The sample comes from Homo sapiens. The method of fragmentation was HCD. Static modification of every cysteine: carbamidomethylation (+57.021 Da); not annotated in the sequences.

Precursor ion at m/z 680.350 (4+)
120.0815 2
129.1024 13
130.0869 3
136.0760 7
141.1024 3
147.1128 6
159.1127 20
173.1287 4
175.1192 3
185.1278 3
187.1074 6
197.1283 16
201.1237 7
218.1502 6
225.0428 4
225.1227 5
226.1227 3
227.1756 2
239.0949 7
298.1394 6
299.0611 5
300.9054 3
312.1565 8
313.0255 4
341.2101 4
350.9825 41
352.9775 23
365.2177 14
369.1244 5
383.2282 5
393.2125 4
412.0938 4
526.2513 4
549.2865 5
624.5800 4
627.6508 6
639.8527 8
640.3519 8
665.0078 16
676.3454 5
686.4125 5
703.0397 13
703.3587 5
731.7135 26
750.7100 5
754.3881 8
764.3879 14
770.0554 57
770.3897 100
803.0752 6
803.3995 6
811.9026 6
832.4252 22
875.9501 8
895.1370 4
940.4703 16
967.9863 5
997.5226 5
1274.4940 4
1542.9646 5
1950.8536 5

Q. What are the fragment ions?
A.
147.1128 → y1 +K
218.1502 → y2 +A
686.4125 → y6
639.8527 → y11 2+
754.3881 → y13 2+ +ND
811.9026 → y14 2+ +D
875.9501 → y15 2+ +K
940.4703 → y16 2+ +E
665.0078 → y17 3+ +L
731.7135 → y19 3+ +SL
770.0554 → y20 3+ +D
803.0752 → y21 3+ +V
225.1227 → b2 +(-17.03)-QL
312.1565 → b3 +S
526.2513 → b5 +VD
129.1024 → y1-H2O
130.0869 → y1-NH3
201.1237 → y2-NH3
803.3995 → y14-NH3 2+
393.2125 → b4-H2O
197.1283 → a2
640.3519 → y11 2+ M+1
770.3897 → y20 3+ M+1

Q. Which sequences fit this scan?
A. (-17.03)-QLSVDSLLEKDNDHSRPDIQVQAK (confidence 99%)

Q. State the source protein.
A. Probable arginine--tRNA ligase, mitochondrial (RARS2, Q5T160), residues 43 to 66.